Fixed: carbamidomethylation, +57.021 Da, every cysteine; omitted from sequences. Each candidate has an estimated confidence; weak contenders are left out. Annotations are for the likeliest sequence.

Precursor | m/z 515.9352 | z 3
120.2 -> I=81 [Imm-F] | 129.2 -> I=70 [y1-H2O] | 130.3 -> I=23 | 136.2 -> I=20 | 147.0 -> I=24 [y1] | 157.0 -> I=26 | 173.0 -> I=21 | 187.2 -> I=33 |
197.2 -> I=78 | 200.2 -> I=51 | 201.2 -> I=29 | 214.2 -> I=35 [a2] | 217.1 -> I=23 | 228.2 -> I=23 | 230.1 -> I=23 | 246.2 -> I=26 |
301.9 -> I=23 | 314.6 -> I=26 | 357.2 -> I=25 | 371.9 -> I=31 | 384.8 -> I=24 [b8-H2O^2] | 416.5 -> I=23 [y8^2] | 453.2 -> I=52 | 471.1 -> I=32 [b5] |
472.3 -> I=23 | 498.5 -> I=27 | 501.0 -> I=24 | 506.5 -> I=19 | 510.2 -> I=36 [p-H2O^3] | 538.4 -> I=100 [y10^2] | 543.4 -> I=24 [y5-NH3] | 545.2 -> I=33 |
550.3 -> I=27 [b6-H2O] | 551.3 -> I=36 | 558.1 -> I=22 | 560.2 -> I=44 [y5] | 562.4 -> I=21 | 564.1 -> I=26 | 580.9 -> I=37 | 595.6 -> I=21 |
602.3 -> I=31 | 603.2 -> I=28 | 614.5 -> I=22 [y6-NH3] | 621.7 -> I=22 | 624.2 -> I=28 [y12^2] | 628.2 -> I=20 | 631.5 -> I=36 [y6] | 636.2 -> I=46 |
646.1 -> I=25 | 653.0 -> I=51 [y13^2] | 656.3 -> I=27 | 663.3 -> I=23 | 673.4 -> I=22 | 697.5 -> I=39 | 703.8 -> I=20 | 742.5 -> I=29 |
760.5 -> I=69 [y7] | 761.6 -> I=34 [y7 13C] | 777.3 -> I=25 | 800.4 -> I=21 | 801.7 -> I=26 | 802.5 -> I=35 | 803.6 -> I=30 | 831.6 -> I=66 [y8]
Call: QLGGDPFAEAGEVKK (prob. 0.99)
Modified residues: none
Theoretical neutral mass: 1544.7835 Da
Precursor error: +0.2 ppm
Cleavages seen: 8 of 14
Protein: 30S ribosomal protein S1 (rpsA, A0A1S1P200)
Location: 445-459

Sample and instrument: This sample is of Methylorubrum extorquens PA1 origin. Sample details: strain: PA1; material: bacterial cells. Proteolytic enzyme: trypsin. For these measurements the instrument was Orbitrap Fusion and fragmentation was done by HCD. Fragment tolerance: 0.5 m/z.